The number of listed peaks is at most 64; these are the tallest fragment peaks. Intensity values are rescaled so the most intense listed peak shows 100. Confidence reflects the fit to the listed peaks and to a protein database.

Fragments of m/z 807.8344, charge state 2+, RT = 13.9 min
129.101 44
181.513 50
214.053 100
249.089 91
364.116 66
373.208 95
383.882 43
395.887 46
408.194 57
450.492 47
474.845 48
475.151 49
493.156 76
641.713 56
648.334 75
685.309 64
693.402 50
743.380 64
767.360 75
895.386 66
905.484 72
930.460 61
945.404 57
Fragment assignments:
408.194 y3 +NM[Oxidation]K
895.386 y7
249.089 b2 +TM[Oxidation]
364.116 b3 +D
493.156 b4 +E
129.101 y1-H2O
475.151 b4-H2O
Best match: TM[Oxidation]DEINEQTENM[Oxidation]K (strong, 90%)
Modified residues: oxidation on M2 and oxidation on M12; Formula: C62H103N17O29S2; Theoretical neutral mass: 1613.6549 Da; Precursor mass error: -0.4 ppm; Share of listed intensity explained: 31%; Backbone bonds with an ion: 5 of 12; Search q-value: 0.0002; Precursor neutral mass: 1613.654 Da

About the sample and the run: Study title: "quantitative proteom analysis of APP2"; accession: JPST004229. Organism(s): Arabidopsis thaliana. For digestion, trypsin was used. Acquisition details: instrument Orbitrap Exploris 480, fragmentation HCD.